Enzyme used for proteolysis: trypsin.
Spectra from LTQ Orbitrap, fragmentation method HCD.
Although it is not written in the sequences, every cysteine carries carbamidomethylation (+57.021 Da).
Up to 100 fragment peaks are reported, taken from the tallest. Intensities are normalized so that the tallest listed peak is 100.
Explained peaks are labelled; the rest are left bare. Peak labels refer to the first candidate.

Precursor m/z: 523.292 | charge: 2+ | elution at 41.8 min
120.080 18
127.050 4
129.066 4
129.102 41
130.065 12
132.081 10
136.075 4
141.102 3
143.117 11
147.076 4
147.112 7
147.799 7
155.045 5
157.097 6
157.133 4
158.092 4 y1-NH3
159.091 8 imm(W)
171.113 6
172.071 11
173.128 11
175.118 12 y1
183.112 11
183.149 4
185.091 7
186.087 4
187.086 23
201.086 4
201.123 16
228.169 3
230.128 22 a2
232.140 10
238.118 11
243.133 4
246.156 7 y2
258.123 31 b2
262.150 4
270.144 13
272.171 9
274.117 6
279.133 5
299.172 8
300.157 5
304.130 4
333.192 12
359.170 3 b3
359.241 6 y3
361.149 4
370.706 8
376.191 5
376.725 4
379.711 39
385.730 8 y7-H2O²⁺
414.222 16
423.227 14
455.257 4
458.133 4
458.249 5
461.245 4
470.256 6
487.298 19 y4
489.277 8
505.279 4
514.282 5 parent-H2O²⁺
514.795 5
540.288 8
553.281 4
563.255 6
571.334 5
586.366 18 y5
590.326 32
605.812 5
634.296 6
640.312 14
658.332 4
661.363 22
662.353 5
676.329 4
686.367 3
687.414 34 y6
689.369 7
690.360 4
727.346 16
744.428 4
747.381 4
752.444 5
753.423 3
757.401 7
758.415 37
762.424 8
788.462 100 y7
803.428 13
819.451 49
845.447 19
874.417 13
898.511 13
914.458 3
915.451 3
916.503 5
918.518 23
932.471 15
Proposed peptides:
#1 AWTTVQIAR - 99%
Theoretical neutral mass: 1044.5716 Da; Explained intensity: 25%; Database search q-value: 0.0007; Stretches of unproven order: A1-W2
Probably co-isolated: LSSPATLNSR (2+), giving b2 201.123, y2 262.150, y3 376.191, y4 489.277, y5 590.326, y6 661.363, y7 758.415, y8 845.447